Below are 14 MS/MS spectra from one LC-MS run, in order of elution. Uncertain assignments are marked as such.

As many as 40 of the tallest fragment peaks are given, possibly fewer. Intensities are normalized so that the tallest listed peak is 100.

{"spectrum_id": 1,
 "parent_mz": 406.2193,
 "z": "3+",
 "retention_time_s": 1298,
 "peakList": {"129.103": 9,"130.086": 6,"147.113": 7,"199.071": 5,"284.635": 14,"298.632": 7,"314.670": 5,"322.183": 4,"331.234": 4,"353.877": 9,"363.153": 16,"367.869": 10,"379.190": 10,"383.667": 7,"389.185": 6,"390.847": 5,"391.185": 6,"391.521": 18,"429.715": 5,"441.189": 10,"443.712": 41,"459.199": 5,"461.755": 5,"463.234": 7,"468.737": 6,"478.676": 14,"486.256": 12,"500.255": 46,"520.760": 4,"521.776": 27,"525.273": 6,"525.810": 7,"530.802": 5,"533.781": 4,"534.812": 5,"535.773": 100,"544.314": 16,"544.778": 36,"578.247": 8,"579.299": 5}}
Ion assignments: 147.113: y1 +K, 331.234: y3 +LA, 314.670: b4 2+, 379.190: b5 2+ +E, 443.712: b6 2+ +E, 500.255: b7 2+ +L, 535.773: b8 2+ +A, 129.103: y1-H2O, 130.086: y1-NH3
Assignment: RRWEEELAK
Assignment confidence: very high
Modifications: none; Intensity explained: 44%; Species: Homo sapiens

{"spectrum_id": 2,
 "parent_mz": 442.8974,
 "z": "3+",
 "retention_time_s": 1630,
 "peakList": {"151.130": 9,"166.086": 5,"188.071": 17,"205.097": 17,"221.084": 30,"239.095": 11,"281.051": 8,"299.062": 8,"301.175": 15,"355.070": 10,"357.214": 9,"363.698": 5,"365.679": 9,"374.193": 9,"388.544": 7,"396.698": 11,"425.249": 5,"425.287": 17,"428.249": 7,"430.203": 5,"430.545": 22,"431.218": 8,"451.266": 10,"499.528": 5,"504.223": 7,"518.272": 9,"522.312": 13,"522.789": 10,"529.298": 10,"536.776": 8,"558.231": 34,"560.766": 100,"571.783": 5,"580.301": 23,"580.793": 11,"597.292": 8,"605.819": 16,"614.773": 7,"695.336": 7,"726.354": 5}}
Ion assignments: 451.266: y3 +LRY, 695.336: y5 +DE, 396.698: y6 2+ +P, 374.193: b6 2+, 518.272: b4-NH3, 365.679: b6-NH3 2+, 430.203: b7-NH3 2+
Assignment: KRYSPDELRY
Assignment confidence: high
Modifications: none; Intensity explained: 11%; Species: Homo sapiens

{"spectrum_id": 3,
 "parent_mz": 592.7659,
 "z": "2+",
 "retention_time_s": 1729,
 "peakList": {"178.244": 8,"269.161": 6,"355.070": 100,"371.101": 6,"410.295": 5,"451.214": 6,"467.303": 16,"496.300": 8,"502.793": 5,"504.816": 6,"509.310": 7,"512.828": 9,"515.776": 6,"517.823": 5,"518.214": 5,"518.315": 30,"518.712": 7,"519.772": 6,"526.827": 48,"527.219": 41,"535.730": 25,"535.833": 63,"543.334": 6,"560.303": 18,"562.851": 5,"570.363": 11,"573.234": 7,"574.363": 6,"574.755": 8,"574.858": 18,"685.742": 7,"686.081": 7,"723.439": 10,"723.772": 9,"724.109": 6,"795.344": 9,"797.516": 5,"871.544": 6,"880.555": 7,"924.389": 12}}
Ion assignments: 451.214: b3 +MYR, 795.344: b6 +SEQ, 924.389: b7 +E, 527.219: b8 2+ +E, 518.214: b8-H2O 2+, 518.712: b8-NH3 2+
Assignment: MYRSEQEEL
Assignment confidence: high
Modifications: none; Intensity explained: 14%; Species: Homo sapiens

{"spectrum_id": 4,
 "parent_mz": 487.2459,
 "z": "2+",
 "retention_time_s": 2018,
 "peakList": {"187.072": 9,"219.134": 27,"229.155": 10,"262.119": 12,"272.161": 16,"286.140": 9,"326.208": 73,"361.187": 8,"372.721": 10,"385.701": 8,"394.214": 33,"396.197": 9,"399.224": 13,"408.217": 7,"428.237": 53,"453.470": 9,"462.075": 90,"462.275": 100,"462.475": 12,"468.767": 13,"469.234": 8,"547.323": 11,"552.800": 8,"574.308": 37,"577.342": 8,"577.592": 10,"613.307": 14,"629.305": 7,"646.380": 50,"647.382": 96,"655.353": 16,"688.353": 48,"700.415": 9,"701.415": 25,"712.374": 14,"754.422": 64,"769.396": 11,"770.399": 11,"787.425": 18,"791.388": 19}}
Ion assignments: 262.119: y2 +GW, 361.187: y3 +V, 574.308: y5 +GR, 688.353: y6 +N, 787.425: y7 +V, 394.214: y7 2+, 187.072: b2 +GE, 286.140: b3 +V, 613.307: b6 +NGR, 712.374: b7 +V, 769.396: b8 +G, 770.399: y7-NH3, 385.701: y7-NH3 2+
Assignment: GEVNGRVGW
Assignment confidence: very high
Modifications: none; Intensity explained: 23%; Species: Homo sapiens

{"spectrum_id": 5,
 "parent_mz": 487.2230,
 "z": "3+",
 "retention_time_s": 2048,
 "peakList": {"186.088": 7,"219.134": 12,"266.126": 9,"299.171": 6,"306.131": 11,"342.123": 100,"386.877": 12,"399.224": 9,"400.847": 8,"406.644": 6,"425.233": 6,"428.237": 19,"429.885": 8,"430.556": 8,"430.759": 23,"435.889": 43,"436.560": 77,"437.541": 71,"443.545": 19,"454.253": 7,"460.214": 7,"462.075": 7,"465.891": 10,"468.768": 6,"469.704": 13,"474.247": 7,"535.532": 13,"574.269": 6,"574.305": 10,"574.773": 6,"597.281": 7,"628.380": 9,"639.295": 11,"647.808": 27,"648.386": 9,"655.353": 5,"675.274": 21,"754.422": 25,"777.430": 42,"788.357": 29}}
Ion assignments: 597.281: y4, 574.269: b8 2+, 647.808: b9 2+ +F, 639.295: b9-NH3 2+, 465.891: precursor-CH4SO 3+, 574.773: b8 2+ isotope
Assignment: WRYDNQRQFM[+15.9949]
Assignment confidence: high
Modifications: oxidation on M10; Intensity explained: 9%; Species: Homo sapiens

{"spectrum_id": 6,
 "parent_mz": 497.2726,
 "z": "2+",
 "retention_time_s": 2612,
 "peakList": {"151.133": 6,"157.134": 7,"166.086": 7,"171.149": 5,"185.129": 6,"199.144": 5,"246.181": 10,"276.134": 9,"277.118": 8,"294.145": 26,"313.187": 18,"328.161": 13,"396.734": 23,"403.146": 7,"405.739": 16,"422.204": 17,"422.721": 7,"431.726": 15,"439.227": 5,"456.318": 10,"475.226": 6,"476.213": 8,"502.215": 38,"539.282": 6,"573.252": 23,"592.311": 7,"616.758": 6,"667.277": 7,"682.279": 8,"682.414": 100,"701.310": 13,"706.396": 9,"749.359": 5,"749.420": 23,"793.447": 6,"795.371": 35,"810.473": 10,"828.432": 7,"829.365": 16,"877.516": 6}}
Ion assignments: 439.227: y4
Assignment: ERVGLTVGY
Assignment confidence: low
Another precursor seems to contribute: SEADVAQQF [z=2] - 166.086: y1, 294.145: y2, 403.146: b4, 422.204: y3, 502.215: b5, 573.252: b6, 592.311: y5, 701.310: b7, 829.365: b8

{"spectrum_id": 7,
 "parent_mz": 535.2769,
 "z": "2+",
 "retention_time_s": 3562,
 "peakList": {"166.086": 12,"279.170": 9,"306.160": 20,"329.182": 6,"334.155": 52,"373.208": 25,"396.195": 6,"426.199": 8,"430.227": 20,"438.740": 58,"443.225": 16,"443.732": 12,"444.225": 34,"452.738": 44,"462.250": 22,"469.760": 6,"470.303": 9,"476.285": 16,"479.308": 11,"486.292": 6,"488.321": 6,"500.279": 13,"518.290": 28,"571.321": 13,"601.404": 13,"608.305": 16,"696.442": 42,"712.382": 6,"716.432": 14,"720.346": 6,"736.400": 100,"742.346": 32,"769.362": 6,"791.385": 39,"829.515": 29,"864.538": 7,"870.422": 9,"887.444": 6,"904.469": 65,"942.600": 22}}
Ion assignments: 166.086: y1 +F, 279.170: y2 +L, 608.305: y6, 736.400: y7 +K, 334.155: b2 +FW, 462.250: b3 +K, 720.346: b6 +SGN, 791.385: b7 +A, 396.195: b7 2+, 904.469: b8 +L, 452.738: b8 2+, 887.444: b8-NH3, 443.732: b8-H2O 2+, 444.225: b8-NH3 2+, 306.160: a2
Assignment: FWKSGNALF
Assignment confidence: very high
Modifications: none; Intensity explained: 51%; Species: Homo sapiens

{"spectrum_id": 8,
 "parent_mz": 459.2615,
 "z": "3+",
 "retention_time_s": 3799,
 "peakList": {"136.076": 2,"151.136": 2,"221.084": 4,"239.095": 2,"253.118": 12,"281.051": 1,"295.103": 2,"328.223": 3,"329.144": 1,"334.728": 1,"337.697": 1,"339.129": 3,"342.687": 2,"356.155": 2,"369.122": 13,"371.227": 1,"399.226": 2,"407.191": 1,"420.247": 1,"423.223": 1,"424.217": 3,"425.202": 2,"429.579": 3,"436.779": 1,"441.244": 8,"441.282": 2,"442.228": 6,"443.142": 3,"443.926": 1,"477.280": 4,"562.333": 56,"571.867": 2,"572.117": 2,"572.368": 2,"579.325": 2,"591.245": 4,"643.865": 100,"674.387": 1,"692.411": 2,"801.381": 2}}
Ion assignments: 253.118: y2 +YA, 423.223: y4 +GI, 579.325: y5 +R, 692.411: y6 +L, 342.687: b6 2+, 399.226: b7 2+ +L, 477.280: b8 2+ +R, 562.333: b10 2+ +GI, 643.865: b11 2+ +Y, 136.076: immonium Y
Assignment: GLREDLLRGIYA
Assignment confidence: high
Modifications: none; Intensity explained: 69%; Species: Homo sapiens

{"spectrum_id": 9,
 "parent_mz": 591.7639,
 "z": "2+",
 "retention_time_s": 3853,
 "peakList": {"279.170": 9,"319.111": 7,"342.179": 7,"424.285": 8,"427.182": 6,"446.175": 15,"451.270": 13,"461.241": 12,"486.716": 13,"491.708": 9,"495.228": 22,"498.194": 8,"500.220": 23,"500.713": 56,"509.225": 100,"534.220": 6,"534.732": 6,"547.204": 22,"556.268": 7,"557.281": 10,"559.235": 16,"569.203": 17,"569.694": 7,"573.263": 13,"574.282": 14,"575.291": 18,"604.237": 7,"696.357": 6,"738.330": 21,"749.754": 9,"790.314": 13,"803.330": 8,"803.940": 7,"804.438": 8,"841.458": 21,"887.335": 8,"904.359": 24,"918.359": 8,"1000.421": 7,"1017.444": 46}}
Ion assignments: 279.170: y2 +LF, 604.237: b5, 790.314: b6 +W, 904.359: b7 +N, 1017.444: b8 +L, 509.225: b8 2+, 887.335: b7-NH3, 1000.421: b8-NH3, 500.220: b8-H2O 2+, 500.713: b8-NH3 2+
Assignment: SYHSEWNLF
Assignment confidence: very high
Modifications: none; Intensity explained: 46%; Species: Homo sapiens

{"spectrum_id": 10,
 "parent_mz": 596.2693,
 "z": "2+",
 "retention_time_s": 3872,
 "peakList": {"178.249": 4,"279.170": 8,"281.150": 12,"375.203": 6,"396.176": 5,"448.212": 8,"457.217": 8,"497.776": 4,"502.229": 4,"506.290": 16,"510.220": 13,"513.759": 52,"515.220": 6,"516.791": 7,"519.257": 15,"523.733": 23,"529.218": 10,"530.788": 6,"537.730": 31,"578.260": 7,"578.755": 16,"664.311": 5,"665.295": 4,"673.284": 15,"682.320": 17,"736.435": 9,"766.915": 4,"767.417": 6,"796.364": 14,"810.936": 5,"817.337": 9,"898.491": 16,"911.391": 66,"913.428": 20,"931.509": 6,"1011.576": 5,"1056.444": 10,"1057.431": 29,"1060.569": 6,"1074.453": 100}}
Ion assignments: 281.150: y2 +YV, 396.176: y3 +D, 510.220: y4 +N, 673.284: y5 +Y, 817.337: y7 +GS, 375.203: b3 +FLN, 519.257: b5 +GS, 682.320: b6 +Y, 796.364: b7 +N, 911.391: b8 +D, 1074.453: b9 +Y, 502.229: b5-NH3, 664.311: b6-H2O, 665.295: b6-NH3, 1056.444: b9-H2O, 1057.431: b9-NH3
Assignment: FLNGSYNDYV
Assignment confidence: very high
Modifications: none; Intensity explained: 53%; Species: Homo sapiens

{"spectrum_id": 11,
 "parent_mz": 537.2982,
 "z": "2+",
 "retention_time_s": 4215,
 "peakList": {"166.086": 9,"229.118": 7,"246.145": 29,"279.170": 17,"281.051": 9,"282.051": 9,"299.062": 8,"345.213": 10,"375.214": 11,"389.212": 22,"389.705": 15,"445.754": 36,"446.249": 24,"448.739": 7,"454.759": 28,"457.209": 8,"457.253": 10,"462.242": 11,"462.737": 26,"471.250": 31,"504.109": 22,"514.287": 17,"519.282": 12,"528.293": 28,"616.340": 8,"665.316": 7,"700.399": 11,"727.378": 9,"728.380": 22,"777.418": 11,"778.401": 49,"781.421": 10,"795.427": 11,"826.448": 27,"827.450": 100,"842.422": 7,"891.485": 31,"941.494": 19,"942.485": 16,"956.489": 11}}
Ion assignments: 166.086: y1 +F, 279.170: y2 +L, 229.118: b2 +VE, 795.427: b7, 827.450: y7-H2O, 777.418: b7-H2O, 778.401: b7-NH3, 891.485: b8-NH3, 528.293: precursor-H2O 2+
Assignment: VEVQLPELF
Assignment confidence: low

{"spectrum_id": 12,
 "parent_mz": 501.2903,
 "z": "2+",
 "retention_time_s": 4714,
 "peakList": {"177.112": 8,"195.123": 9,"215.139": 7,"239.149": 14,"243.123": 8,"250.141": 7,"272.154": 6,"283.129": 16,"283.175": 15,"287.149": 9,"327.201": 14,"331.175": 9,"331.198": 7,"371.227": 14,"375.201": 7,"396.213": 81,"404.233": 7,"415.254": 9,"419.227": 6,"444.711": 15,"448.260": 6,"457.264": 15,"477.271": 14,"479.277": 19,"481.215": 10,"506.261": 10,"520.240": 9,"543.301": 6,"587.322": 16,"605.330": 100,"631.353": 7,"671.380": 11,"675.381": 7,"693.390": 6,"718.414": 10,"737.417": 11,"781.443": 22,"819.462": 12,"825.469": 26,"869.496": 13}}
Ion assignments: 331.198: y3 +QAL, 671.380: b6, 781.443: b7-H2O
Assignment: VLVEMVQAL
Assignment confidence: low
Another precursor seems to contribute: SAVTFVLTY [z=2] - 283.129: y2, 396.213: y3, 506.261: b5, 605.330: b6, 718.414: b7, 819.462: b8

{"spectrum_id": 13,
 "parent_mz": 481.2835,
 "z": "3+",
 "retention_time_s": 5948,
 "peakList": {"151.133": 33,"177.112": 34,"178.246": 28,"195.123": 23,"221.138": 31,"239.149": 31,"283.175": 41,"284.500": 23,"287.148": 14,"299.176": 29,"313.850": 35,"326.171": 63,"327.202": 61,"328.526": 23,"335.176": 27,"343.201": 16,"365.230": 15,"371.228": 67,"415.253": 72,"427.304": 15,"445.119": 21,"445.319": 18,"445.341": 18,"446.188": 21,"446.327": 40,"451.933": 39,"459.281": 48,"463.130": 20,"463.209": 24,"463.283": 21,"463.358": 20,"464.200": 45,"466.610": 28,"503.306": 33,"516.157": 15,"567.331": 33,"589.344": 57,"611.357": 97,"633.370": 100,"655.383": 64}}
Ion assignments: nothing assigned
Assignment: unknown

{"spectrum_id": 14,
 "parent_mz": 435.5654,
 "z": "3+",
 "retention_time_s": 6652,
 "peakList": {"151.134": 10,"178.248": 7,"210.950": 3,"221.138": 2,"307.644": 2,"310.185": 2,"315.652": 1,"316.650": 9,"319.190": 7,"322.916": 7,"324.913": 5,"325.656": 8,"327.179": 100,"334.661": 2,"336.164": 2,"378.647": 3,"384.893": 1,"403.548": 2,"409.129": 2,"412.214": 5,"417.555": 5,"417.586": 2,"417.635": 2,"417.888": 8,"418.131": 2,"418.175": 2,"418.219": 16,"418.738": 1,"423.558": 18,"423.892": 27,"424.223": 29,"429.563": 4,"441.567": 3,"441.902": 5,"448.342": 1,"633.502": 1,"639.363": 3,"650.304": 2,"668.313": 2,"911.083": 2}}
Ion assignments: nothing assigned
Assignment: not identified

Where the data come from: Sampled organism(s): Homo sapiens. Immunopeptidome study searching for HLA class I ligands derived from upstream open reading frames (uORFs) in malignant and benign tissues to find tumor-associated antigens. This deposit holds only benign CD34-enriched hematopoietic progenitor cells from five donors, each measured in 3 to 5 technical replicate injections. HLA class I immunoaffinity purification with pan-HLA antibody W6/32 from CD34-enriched progenitor cells; peptides separated on 25 cm PepMap nano-LC column, 90 min gradient, Orbitrap Fusion Lumos, data-dependent top-speed CID, m/z 400–650. Conditions of this sample: material: CD34-enriched hematopoietic progenitor cells from mobilized blood; clinical group: benign (no hematological malignancy); extract: HLA class I peptides (W6/32 immunoaffinity); method: nano-LC-MS/MS, Orbitrap Fusion Lumos, CID, positive. No protease step here; the peptides were measured undigested. Tandem mass spectra were obtained by CID.